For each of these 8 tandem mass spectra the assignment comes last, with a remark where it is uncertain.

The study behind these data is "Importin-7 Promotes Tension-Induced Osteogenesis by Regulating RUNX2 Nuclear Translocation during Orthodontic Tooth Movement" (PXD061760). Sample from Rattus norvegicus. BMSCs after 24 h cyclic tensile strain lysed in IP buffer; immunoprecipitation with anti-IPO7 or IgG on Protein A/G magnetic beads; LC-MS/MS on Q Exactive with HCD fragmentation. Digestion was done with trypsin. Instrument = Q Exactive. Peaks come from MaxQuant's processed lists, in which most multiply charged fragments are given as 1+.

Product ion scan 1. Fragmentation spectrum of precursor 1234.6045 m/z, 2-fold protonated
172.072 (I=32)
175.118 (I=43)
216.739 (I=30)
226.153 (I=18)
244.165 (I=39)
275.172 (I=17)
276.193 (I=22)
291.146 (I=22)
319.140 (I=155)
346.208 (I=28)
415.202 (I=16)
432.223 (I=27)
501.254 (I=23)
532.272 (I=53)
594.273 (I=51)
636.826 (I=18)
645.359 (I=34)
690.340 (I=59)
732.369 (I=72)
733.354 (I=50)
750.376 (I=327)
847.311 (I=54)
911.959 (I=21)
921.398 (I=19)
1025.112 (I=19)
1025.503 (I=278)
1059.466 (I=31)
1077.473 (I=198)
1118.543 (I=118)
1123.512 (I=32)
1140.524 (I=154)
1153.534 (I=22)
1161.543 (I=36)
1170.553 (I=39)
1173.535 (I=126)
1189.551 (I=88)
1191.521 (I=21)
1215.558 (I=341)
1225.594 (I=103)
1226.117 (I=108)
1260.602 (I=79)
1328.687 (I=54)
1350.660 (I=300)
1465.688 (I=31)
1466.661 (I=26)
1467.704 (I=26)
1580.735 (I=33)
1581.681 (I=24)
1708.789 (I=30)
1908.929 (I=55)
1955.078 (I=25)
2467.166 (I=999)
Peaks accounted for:
- 275.172: y2
- 346.208: y3
- 532.272: y5
- 645.359: y6
- 1328.687: y13
- 1465.688: y14
- 733.354: y14 2+
- 1580.735: y15
- 1708.789: y16
- 1908.929: y18
- 172.072: b2
- 319.140: b3
- 432.223: b4
- 1140.524: b10
- 1161.543: b22 2+
- 415.202: b4-NH3
- 1123.512: b10-NH3
- 291.146: a3
- 1225.594: precursor-H2O 2+
ID: NGFIQSLKDDPSQSANVLGEAQK, carrying a sodium ion in place of a proton (+21.982 Da) at an undetermined site
Assignment confidence: good
Runners-up: none
Protein: Immunoglobulin G-binding protein A (spa, P38507); Taxon: Staphylococcus aureus

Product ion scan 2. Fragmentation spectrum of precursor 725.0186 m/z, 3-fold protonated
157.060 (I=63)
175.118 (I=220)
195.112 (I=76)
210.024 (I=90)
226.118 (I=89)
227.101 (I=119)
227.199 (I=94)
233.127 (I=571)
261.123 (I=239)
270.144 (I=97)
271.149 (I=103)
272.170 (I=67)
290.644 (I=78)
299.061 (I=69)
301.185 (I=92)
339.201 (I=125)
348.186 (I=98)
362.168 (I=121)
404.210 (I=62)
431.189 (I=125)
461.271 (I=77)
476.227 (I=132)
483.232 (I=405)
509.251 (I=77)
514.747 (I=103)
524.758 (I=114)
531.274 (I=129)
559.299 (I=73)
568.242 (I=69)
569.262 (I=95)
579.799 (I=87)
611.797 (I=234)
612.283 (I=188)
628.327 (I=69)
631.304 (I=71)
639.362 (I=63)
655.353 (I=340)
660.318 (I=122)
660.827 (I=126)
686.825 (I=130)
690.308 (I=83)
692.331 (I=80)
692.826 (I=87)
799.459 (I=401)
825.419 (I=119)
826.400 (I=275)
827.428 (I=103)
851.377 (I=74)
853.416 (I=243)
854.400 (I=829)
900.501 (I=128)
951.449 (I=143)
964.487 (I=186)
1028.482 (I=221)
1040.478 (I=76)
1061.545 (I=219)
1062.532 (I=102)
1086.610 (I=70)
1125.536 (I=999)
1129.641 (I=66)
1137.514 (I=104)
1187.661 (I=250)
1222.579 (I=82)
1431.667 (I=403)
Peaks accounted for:
- 655.353: y5
- 1028.482: y8
- 514.747: y8 2+
- 1125.536: y9
- 1222.579: y10
- 611.797: y10 2+
- 660.318: y11 2+
- 271.149: b3
- 483.232: b5
- 612.283: b6
- 854.400: b8
- 951.449: b9
- 476.227: b9 2+
- 524.758: b10 2+
- 964.487: y8-CH4SO
- 579.799: y10-CH4SO 2+
- 628.327: y11-CH4SO 2+
- 1431.667: y12-NH3
- 826.400: a8
- 195.112: internal PP
- 227.101: internal EP
- 509.251: internal PPWQ
- 568.242: internal PPPEM(+15.99)
ID: GGRPN(+0.98)EIEPPPPEM(+15.99)PPWQK
Assignment confidence: tentative
Runners-up: none

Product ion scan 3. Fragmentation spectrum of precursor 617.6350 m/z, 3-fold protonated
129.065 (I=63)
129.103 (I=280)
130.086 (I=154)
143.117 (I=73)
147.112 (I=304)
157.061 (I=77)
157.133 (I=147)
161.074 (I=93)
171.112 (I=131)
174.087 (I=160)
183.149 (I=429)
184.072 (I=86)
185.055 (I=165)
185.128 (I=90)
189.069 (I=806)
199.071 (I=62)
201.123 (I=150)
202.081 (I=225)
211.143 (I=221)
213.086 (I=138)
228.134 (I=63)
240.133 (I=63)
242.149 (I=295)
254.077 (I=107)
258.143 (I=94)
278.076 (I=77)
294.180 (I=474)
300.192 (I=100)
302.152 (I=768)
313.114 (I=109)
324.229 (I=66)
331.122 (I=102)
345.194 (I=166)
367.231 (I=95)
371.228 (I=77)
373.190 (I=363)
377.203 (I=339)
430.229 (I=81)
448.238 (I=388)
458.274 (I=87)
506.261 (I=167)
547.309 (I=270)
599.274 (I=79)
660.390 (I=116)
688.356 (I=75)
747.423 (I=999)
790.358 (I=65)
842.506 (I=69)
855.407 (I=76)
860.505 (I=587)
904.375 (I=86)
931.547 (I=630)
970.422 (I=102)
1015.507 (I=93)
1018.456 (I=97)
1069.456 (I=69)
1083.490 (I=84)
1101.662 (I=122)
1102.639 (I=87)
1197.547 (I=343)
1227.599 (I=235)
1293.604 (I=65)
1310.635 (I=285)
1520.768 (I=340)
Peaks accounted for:
- 147.112: y1
- 294.180: y2
- 855.407: y7
- 970.422: y8
- 1083.490: y9
- 1197.547: y10
- 599.274: y10 2+
- 1310.635: y11
- 1520.768: y13
- 202.081: b2
- 331.122: b3
- 129.103: y1-H2O
- 130.086: y1-NH3
- 1293.604: y11-NH3
- 184.072: b2-H2O
- 185.055: b2-NH3
- 313.114: b3-H2O
- 174.087: a2
- 324.229: internal PLI
ID: NSEPLINLDVNNPDFK with a sodium ion in place of a proton (+21.982 Da) (unlocalised)
Assignment confidence: good
Runners-up: none

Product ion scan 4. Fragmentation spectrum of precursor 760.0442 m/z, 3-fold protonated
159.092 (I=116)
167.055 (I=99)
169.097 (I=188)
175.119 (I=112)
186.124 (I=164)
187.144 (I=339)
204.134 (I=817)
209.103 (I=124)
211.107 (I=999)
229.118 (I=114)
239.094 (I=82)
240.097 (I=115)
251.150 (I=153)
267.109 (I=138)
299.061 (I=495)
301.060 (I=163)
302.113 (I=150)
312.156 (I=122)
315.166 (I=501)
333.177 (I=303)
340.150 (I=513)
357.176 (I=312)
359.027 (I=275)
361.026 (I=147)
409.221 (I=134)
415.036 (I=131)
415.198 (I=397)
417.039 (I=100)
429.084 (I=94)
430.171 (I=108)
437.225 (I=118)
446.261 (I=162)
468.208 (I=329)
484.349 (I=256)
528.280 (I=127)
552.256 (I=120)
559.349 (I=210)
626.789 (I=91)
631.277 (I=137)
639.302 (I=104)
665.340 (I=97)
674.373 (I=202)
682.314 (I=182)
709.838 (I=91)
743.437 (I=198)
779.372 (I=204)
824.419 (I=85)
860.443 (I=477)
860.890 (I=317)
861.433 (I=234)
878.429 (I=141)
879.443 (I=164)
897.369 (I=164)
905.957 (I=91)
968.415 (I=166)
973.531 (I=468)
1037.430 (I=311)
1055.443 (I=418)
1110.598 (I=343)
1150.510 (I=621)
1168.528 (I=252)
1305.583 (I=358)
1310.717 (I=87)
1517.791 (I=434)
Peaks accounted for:
- 204.134: y2
- 333.177: y3
- 446.261: y4
- 559.349: y5
- 674.373: y6
- 860.443: y7
- 973.531: y8
- 1110.598: y9
- 1310.717: y11
- 824.419: y14 2+
- 905.957: y15 2+
- 211.107: b2
- 340.150: b3
- 468.208: b4
- 631.277: b5
- 897.369: b7
- 968.415: b8
- 1055.443: b9
- 1168.528: b10
- 1305.583: b11
- 709.838: b12 2+
- 186.124: y2-H2O
- 315.166: y3-H2O
- 1037.430: b9-H2O
- 1150.510: b10-H2O
- 312.156: a3
- 209.103: internal HA
- 229.118: internal DL
- 251.150: internal IH
- 267.109: internal EH
- 302.113: internal WD
- 409.221: internal HASI
- 415.198: internal LWD
- 430.171: internal YEH
- 528.280: internal LWDL
- 552.256: internal HLWD
- 159.092: W immonium
ID: LN(-17.03)EQYEHASIHLWDLLEGK
Assignment confidence: fair
Runners-up: none

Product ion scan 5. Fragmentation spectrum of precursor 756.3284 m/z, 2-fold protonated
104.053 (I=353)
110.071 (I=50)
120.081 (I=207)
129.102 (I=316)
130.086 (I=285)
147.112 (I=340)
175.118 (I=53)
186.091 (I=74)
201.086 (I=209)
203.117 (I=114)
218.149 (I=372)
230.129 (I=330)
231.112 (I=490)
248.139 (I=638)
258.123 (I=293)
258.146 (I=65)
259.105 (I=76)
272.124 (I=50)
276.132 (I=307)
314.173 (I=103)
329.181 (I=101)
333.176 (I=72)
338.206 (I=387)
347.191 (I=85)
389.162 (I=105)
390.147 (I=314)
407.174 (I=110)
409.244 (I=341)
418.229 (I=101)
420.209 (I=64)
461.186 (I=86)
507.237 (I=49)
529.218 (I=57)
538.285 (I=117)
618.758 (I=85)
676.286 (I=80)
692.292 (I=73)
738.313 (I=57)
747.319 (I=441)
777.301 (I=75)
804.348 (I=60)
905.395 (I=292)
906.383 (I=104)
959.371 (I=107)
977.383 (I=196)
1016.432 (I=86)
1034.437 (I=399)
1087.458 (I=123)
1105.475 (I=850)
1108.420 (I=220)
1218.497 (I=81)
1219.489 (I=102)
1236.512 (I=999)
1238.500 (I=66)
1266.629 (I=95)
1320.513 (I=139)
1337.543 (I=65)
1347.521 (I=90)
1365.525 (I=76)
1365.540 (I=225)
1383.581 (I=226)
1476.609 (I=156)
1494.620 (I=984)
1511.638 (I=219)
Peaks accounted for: no assignments
ID: no peptide assigned

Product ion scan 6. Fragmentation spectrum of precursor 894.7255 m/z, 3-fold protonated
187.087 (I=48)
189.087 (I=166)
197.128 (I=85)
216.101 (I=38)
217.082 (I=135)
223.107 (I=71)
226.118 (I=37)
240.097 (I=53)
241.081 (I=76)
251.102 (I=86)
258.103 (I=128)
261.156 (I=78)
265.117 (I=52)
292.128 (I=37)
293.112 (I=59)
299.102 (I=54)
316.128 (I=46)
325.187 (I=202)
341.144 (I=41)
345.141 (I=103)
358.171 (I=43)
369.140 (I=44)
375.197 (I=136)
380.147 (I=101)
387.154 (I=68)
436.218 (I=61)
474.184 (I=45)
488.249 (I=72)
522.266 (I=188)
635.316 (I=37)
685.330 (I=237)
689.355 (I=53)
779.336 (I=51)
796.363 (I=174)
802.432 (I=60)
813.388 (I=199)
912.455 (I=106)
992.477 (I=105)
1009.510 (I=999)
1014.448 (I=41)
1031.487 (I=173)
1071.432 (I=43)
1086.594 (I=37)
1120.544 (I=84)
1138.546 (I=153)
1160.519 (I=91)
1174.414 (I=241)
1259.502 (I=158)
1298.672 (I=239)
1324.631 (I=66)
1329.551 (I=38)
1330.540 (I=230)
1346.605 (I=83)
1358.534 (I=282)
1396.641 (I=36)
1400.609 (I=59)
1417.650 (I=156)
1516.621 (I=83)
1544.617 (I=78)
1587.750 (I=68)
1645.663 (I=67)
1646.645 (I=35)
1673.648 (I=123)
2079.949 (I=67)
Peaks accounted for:
- 261.156: y2
- 375.197: y3
- 522.266: y4
- 685.330: y5
- 813.388: y6
- 912.455: y7
- 1009.510: y8
- 1138.546: y9
- 1324.631: y10
- 2079.949: y17
- 217.082: b2
- 345.141: b3
- 474.184: b4
- 1174.414: b10
- 1358.534: b12
- 1544.617: b13
- 1673.648: b14
- 358.171: y3-NH3
- 796.363: y6-NH3
- 992.477: y8-NH3
- 1120.544: y9-H2O
- 1160.519: y19-H2O 2+
- 189.087: a2
- 1330.540: a12
- 1516.621: a13
- 1645.663: a14
- 197.128: internal PV
- 265.117: internal EY-CO
- 292.128: internal QY
- 293.112: internal EY
- 316.128: internal WE
- 325.187: internal PVQ
- 488.249: internal PVQY
- 635.316: internal PVQYF
ID: SEQEEYEAEGIAWEPVQYFNNK, carrying a sodium ion in place of a proton (+21.982 Da) at an undetermined site
Assignment confidence: good
Runners-up: none
Protein: Unconventional myosin-Ic (Myo1c, Q63355); Taxon: Rattus norvegicus

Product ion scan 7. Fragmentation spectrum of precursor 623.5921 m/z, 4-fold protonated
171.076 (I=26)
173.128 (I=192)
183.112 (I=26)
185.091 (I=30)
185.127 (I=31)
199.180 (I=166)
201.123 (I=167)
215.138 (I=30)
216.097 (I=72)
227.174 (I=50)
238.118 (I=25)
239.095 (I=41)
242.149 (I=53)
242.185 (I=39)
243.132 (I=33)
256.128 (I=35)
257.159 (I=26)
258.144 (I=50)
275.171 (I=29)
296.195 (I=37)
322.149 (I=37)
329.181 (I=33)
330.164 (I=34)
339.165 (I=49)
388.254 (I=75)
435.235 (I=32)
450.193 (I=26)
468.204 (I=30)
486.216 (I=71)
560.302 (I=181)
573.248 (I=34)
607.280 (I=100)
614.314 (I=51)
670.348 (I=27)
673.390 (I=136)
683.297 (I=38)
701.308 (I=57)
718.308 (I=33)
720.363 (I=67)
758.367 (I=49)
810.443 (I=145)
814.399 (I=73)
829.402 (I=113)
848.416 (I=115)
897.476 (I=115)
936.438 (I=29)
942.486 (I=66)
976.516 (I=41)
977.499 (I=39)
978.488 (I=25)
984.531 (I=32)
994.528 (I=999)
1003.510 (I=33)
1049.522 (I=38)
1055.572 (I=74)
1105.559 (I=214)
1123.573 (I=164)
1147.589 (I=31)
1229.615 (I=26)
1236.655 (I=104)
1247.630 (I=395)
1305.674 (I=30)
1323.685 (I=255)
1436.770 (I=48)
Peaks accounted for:
- 275.171: y2
- 388.254: y3
- 560.302: y5
- 673.390: y6
- 810.443: y7
- 897.476: y8
- 994.528: y9
- 1123.573: y10
- 1236.655: y11
- 1323.685: y12
- 1436.770: y13
- 227.174: b2
- 984.531: b10
- 1055.572: b11
- 257.159: y2-H2O
- 258.144: y2-NH3
- 976.516: y9-H2O
- 977.499: y9-NH3
- 1105.559: y10-H2O
- 1305.674: y12-H2O
- 199.180: a2
- 173.128: internal LS-CO
- 183.112: internal LS-H2O
- 185.091: internal PS
- 185.127: internal AL
- 201.123: internal LS
- 215.138: internal LE-CO
- 216.097: internal SGA
- 238.118: internal PGT-H2O
- 242.149: internal LQ
- 242.185: internal LK
- 243.132: internal LE
- 256.128: internal PGT
- 322.149: internal PSH
- 329.181: internal SGAL
- 330.164: internal SLE
- 435.235: internal PSHI
- 486.216: internal PGTTE
- 573.248: internal PGTTES
- 607.280: internal PSHIGD
ID: ILKPGTTESGALSLEPSHIGDLQK
Assignment confidence: firm
Runners-up: none
PTMs: none; Molecular formula: C109H183N29O37; Calculated monoisotopic mass: 2490.3330 Da; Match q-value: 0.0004; Protein: Nuclear FMR1 interacting protein 2 (Nufip2, D3ZC82); Taxon: Rattus norvegicus

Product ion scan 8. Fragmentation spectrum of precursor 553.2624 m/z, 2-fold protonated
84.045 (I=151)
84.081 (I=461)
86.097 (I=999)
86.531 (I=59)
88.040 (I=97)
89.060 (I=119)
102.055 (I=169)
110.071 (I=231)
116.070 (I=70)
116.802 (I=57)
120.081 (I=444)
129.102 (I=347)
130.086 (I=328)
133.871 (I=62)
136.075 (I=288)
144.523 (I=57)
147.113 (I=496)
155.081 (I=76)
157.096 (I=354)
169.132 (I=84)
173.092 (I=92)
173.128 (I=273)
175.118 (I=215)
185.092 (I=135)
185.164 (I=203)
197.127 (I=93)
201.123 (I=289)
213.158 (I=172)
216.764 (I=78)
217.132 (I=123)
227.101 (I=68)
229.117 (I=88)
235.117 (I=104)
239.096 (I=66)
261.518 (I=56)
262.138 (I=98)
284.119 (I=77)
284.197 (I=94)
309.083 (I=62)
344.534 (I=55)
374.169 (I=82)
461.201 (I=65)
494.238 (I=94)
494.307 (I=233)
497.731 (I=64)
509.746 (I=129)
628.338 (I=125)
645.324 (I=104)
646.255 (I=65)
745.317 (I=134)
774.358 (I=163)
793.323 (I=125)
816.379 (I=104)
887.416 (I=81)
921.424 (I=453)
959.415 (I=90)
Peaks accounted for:
- 147.113: y1
- 284.119: y2
- 645.324: y5
- 774.358: y6
- 921.424: y7
- 509.746: y8 2+
- 185.092: b2
- 461.201: b4
- 959.415: b8
- 129.102: y1-H2O
- 130.086: y1-NH3
- 157.096: a2
- 374.169: internal PFE
- 84.045: E-H2O immonium
- 84.081: K-NH3 immonium
- 102.055: E immonium
- 120.081: F immonium
- 136.075: Y immonium
ID: SPFEVYVDK + a sodium ion in place of a proton (+21.982 Da) (site open)
Assignment confidence: good
Runners-up: none
Protein: Filamin A (Flna, A0A8I5ZV49); Taxon: Rattus norvegicus